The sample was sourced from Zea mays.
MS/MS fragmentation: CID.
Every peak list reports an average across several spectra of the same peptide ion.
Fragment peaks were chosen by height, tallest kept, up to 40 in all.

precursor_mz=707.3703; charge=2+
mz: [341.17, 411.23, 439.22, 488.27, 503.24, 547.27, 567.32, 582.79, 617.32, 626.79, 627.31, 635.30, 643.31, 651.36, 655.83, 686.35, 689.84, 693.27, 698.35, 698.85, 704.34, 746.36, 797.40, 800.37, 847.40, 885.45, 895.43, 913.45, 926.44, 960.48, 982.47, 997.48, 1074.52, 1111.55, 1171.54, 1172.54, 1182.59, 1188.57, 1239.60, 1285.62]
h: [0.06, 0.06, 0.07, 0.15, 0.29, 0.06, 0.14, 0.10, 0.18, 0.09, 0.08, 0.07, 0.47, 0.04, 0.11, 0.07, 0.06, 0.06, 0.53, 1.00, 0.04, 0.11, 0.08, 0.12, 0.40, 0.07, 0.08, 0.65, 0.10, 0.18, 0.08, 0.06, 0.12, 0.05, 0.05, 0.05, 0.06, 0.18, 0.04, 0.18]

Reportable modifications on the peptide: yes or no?
No reportable modification.

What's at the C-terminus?
Arginine (R)

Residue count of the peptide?
It has 12 residues.

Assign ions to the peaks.
mz,ion
698.85,precursor-NH3^2+
698.35,precursor-H2O^2+
643.31,y11^2+
847.40,y7
1285.62,y11
960.48,y8
1188.57,y10
617.32,y5
488.27,y4
567.32,b5
1074.52,y9
746.36,y6
926.44,b8
797.40,b7
439.22,int. PNNL
547.27,b10-NH3^2+
997.48,b9
1172.54,y10-NH3 isotope
1171.54,y10-NH3
1239.60,b11

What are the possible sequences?
KPNNLTEEALER
Reliability: 0.99

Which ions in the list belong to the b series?
b5, b7, b8, b9 and b11.

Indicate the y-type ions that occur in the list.
y4, y5, y6, y7, y8, y9, y10 and y11.

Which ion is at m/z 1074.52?
At m/z 1074.52 the ion is y9, which denotes the last 9 residues (NLTEEALER), charge 1+.